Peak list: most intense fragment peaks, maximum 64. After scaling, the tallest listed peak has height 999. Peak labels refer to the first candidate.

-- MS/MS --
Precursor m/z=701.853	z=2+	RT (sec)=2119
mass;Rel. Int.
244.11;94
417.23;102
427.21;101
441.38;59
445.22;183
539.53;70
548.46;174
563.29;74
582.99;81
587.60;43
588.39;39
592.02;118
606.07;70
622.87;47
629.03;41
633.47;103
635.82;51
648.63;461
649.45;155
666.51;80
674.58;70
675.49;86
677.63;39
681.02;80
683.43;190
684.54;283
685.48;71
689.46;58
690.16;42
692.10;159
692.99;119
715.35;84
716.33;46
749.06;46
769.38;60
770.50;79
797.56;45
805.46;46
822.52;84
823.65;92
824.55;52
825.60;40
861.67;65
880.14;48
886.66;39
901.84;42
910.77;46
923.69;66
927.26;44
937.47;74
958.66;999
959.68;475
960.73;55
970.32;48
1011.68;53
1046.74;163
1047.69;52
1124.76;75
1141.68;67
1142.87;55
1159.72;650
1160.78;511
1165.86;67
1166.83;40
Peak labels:
244.11 → y2 +PK
633.47 → y5 +FEI
861.67 → y7 +VE
958.66 → y8 +P
548.46 → y9++ +H
592.02 → y10++ +S
445.22 → b4
770.50 → b7 +PVE
1046.74 → b9 +FE
1159.72 → b10 +I
582.99 → y10-H2O++
427.21 → b4-H2O
1141.68 → b10-H2O
417.23 → a4
959.68 → y8 iso1
1047.69 → b9 iso1
1142.87 → b10-H2O iso1
1160.78 → b10 iso1
What it could be:
* GYSHPVEFEIPK, very strong, 99%
Elemental formula: C66H95N15O19; Calculated monoisotopic mass: 1401.6929 Da; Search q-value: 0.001; Measured neutral mass: 1401.691 Da; Specificity: one end was not made by the enzyme; Residues the ladder does not order: G1-Y2, V6-E7, F8-E9, P11-K12

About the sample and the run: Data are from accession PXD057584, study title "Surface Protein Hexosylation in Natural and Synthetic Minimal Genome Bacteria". Species listed for the study: Mycoplasmoides genitalium G37 and Mycoplasma mycoides subsp. capri str. GM12. Sample conditions: strain: JCVI-Syn3A; material: membrane-enriched cell fraction; genotype: synthetic minimal genome; medium: SP4 medium with 3 mg/mL maltose; time: stationary phase; extract: trypsin/Lys-C digest, C18 cleanup. Enzyme used for proteolysis: trypsin. Recorded on LTQ Orbitrap Velos Pro. MS2 resolution: low (0.5 m/z tolerance).